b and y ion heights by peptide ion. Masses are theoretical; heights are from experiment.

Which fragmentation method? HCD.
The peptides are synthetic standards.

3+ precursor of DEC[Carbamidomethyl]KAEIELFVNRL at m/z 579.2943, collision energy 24
picco 132.102 int. 7 <y1>
picco 245.077 int. 11 <b2>
picco 251.161 int. 3 <y4²⁺>
picco 288.203 int. 2 <y2>
picco 324.695 int. 24 <y5²⁺>
picco 367.145 int. 4 <b6²⁺>
picco 381.237 int. 17 <y6²⁺>
picco 402.246 int. 37 <y3>
picco 405.107 int. 3 <b3>
picco 423.687 int. 7 <b7²⁺>
picco 445.758 int. 3 <y7²⁺>
picco 488.208 int. 40 <b8²⁺>
picco 501.314 int. 81 <y4>
picco 533.202 int. 2 <b4>
picco 544.750 int. 24 <b9²⁺>
picco 618.284 int. 7 <b10²⁺>
picco 648.383 int. 100 <y5>
picco 666.388 int. 2 <y11²⁺>
picco 667.818 int. 1 <b11²⁺>
picco 733.282 int. 24 <b6>
picco 746.403 int. 13 <y12²⁺>
picco 761.467 int. 37 <y6>
picco 802.891 int. 4 <b13²⁺>
picco 846.366 int. 19 <b7>
picco 890.509 int. 10 <y7>
picco 975.409 int. 47 <b8>
picco 1003.594 int. 1 <y8>
picco 1088.493 int. 20 <b9>
picco 1235.561 int. 2 <b10>

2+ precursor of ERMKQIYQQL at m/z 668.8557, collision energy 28
picco 132.102 int. 6 <y1>
picco 260.160 int. 48 <y2>
picco 286.151 int. 10 <b2>
picco 337.176 int. 3 <b5²⁺>
picco 388.219 int. 16 <y3>
picco 393.718 int. 4 <b6²⁺>
picco 417.191 int. 8 <b3>
picco 475.250 int. 6 <b7²⁺>
picco 539.279 int. 33 <b8²⁺>
picco 545.286 int. 27 <b4>
picco 551.282 int. 14 <y4>
picco 603.308 int. 59 <b9²⁺>
picco 604.334 int. 18 <y9²⁺>
picco 664.366 int. 6 <y5>
picco 673.345 int. 41 <b5>
picco 786.429 int. 75 <b6>
picco 792.425 int. 4 <y6>
picco 920.520 int. 3 <y7>
picco 949.492 int. 85 <b7>
picco 1051.560 int. 4 <y8>
picco 1077.551 int. 100 <b8>
picco 1205.609 int. 2 <b9>

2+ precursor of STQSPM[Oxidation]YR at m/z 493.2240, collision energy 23
picco 189.087 int. 41 <b2>
picco 317.146 int. 18 <b3>
picco 399.184 int. 71 <y6²⁺>
picco 582.270 int. 67 <y4>
picco 669.302 int. 100 <y5>
picco 797.361 int. 50 <y6>

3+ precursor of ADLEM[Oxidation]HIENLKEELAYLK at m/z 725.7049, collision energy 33
picco 147.113 int. 82 <y1>
picco 187.071 int. 26 <b2>
picco 260.197 int. 50 <y2>
picco 300.155 int. 25 <b3>
picco 423.260 int. 30 <y3>
picco 429.198 int. 21 <b4>
picco 494.297 int. 24 <y4>
picco 497.284 int. 16 <y8²⁺>
picco 535.235 int. 8 <b9²⁺>
picco 553.826 int. 5 <y9²⁺>
picco 610.848 int. 10 <y10²⁺>
picco 675.369 int. 14 <y11²⁺>
picco 713.292 int. 24 <b6>
picco 720.345 int. 17 <b12²⁺>
picco 731.911 int. 22 <y12²⁺>
picco 736.424 int. 33 <y6>
picco 784.867 int. 13 <b13²⁺>
picco 800.441 int. 64 <y13²⁺>
picco 826.376 int. 20 <b7>
picco 841.409 int. 11 <b14²⁺>
picco 865.467 int. 100 <y7>
picco 873.958 int. 24 <y14²⁺>
picco 876.927 int. 10 <b15²⁺>
picco 938.480 int. 17 <y15²⁺>
picco 955.419 int. 18 <b8>
picco 958.459 int. 8 <b16²⁺>
picco 993.562 int. 40 <y8>
picco 995.022 int. 8 <y16²⁺>
picco 1052.535 int. 6 <y17²⁺>
picco 1069.462 int. 25 <b9>
picco 1106.646 int. 8 <y9>
picco 1182.546 int. 32 <b10>
picco 1220.688 int. 10 <y10>
picco 1349.731 int. 20 <y11>
picco 1462.815 int. 8 <y12>

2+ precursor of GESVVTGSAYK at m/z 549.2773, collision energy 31
picco 147.113 int. 20 <y1>
picco 187.071 int. 45 <b2>
picco 274.103 int. 20 <b3>
picco 310.176 int. 9 <y2>
picco 363.195 int. 4 <y7²⁺>
picco 373.172 int. 10 <b4>
picco 381.213 int. 5 <y3>
picco 468.245 int. 7 <y4>
picco 472.240 int. 4 <b5>
picco 525.267 int. 27 <y5>
picco 626.314 int. 77 <y6>
picco 725.383 int. 100 <y7>
picco 824.451 int. 16 <y8>
picco 911.483 int. 42 <y9>

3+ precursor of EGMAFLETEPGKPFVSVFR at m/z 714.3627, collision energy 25
picco 175.119 int. 2 <y1>
picco 187.071 int. 10 <b2>
picco 318.112 int. 15 <b3>
picco 389.149 int. 7 <b4>
picco 421.256 int. 1 <y3>
picco 426.242 int. 12 <y7²⁺>
picco 490.290 int. 1 <y8²⁺>
picco 508.288 int. 4 <y4>
picco 536.217 int. 5 <b5>
picco 567.327 int. 34 <y10²⁺>
picco 607.356 int. 3 <y5>
picco 631.848 int. 8 <y11²⁺>
picco 649.301 int. 3 <b6>
picco 682.372 int. 31 <y12²⁺>
picco 746.893 int. 68 <y13²⁺>
picco 754.425 int. 2 <y6>
picco 803.435 int. 100 <y14²⁺>
picco 851.477 int. 24 <y7>
picco 876.970 int. 69 <y15²⁺>
picco 912.488 int. 48 <y16²⁺>
picco 978.008 int. 5 <y17²⁺>
picco 1006.519 int. 4 <y18²⁺>
picco 1133.647 int. 8 <y10>

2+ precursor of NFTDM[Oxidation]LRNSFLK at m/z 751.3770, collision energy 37
picco 147.113 int. 100 <y1>
picco 260.197 int. 52 <y2>
picco 262.119 int. 60 <b2>
picco 363.166 int. 8 <b3>
picco 407.265 int. 9 <y3>
picco 478.193 int. 5 <b4>
picco 494.297 int. 6 <y4>
picco 512.784 int. 7 <y8²⁺>
picco 608.340 int. 8 <y5>
picco 678.324 int. 4 <b11²⁺>
picco 694.356 int. 5 <y11²⁺>
picco 764.441 int. 18 <y6>
picco 877.525 int. 15 <y7>
picco 1024.561 int. 10 <y8>
picco 1095.489 int. 11 <b9>
picco 1139.588 int. 12 <y9>
picco 1240.635 int. 16 <y10>
picco 1242.557 int. 16 <b10>